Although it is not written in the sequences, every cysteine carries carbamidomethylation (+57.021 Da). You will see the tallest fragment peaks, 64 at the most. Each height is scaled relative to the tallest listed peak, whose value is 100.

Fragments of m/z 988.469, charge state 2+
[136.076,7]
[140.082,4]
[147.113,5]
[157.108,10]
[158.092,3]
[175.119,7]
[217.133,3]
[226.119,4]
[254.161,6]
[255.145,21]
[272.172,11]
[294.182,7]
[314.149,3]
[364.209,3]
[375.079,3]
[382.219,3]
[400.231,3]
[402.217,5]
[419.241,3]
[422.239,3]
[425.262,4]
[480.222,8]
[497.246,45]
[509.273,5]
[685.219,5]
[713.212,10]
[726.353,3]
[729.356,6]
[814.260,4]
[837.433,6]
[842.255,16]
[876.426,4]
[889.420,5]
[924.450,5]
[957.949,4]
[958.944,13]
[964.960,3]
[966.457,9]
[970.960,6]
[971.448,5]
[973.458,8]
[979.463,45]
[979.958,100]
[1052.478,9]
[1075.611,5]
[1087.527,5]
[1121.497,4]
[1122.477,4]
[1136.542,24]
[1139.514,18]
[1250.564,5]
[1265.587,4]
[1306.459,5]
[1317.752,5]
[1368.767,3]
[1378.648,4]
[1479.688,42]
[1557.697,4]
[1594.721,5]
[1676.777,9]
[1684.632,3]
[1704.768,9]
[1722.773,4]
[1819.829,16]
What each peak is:
| m/z | ion |
|---|---|
| 175.119 | y1 |
| 272.172 | y2 |
| 419.241 | y3 |
| 837.433 | y7 |
| 924.450 | y8 |
| 1087.527 | y9 |
| 1378.648 | y11 |
| 1479.688 | y12 |
| 1594.721 | y13 |
| 1722.773 | y14 |
| 1819.829 | y15 |
| 254.161 | b2 |
| 382.219 | b3 |
| 497.246 | b4 |
| 726.353 | b6 |
| 889.420 | b7 |
| 1052.478 | b8 |
| 1139.514 | b9 |
| 1557.697 | b13 |
| 1704.768 | b14 |
| 157.108 | y1-H2O |
| 158.092 | y1-NH3 |
| 255.145 | y2-NH3 |
| 402.217 | y3-NH3 |
| 364.209 | b3-H2O |
| 480.222 | b4-NH3 |
| 1121.497 | b9-H2O |
| 1122.477 | b9-NH3 |
| 1676.777 | a14 |
| 979.463 | precursor-H2O++ |
| 979.958 | precursor-NH3++ |
| 226.119 | int(PQ) |
| 136.076 | Imm-Y |
Best hit: RPQDTQYYSPFSSFPR, 99%
Modifications: none
Chemical formula: C90H126N24O27
Matched intensity: 70%
Cleavages seen: 12 of 15
Observed mass: 1974.923 Da

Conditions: The peptides result from digestion with trypsin.